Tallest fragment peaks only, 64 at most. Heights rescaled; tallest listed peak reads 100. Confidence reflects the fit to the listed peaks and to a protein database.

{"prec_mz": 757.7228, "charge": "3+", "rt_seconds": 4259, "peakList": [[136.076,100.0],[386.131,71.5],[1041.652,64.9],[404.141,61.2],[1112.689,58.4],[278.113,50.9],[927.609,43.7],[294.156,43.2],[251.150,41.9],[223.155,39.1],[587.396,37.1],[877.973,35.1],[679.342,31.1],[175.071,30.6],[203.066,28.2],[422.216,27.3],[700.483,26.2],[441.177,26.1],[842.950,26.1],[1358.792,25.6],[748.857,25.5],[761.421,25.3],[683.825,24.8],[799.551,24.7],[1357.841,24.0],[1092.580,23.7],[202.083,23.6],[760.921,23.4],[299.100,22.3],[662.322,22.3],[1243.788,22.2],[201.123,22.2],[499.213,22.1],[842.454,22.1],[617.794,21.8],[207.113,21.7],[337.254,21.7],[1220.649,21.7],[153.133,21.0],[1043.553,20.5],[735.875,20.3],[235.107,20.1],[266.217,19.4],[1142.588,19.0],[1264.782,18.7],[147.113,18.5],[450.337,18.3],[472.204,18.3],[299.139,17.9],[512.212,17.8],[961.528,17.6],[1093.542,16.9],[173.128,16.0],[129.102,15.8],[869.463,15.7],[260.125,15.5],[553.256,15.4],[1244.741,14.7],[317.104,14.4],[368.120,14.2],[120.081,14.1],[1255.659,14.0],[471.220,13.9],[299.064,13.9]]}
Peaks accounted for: 136.076 [imm. Y], 153.133 [y(1)+], 173.128 [internal SL-CO], 175.071 [a(2)+], 201.123 [internal SL], 202.083 [internal SN], 203.066 [b(2)+], 207.113 [internal AY-CO], 223.155 [internal IH-CO], 235.107 [internal AY], 251.150 [internal IH], 266.217 [y(2)+], 278.113 [internal YN], 299.100 [b(3)-H2O+], 337.254 [y(3)+], 386.131 [b(4)-H2O+], 404.141 [b(4)+], 441.177 [internal YYN], 450.337 [y(4)+], 499.213 [b(5)-H2O+], 512.212 [internal AYYN], 587.396 [y(5)+], 700.483 [y(6)+], 760.921 [y(14)++], 761.421 [y(14)++ isotope], 799.551 [y(7)+], 842.454 [y(15)++], 842.950 [y(15)++ isotope], 869.463 [y(16)-NH3++], 877.973 [y(16)++], 927.609 [y(9)+], 1041.652 [y(10)+], 1112.689 [y(11)+]
Top hit: DSNSLAYYNMANGAVIHLALK[+6.0201]
Match probability: 99%
Modifications: a heavy SILAC label on K21; Elemental formula: C94[13C]6H157N27O31S; Calculated monoisotopic mass: 2270.1461 Da; Precursor mass error: +0.2 ppm; From protein: Splicing factor 3A subunit 1 (SF3A1, Q15459); Organism: Homo sapiens; Neutral mass: 2270.147 Da

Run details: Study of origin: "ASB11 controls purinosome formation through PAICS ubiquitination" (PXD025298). In terms of species, the sample is from Homo sapiens. Recorded for this sample: material: kidney cells; treatment: proteasome inhibitor MG132; dose: 1 mM; time: 16 hours; medium: SILAC DMEM with 10% dialyzed fetal bovine serum; extract: K-ε-GG ubiquitin remnant peptide enrichment; method: SILAC (heavy Arg10/Lys6 vs light), Orbitrap Elite; silac mix: ASB11 overexpression (heavy) vs empty vector (light). Proteolysis was carried out with trypsin. Fragmentation mode: HCD.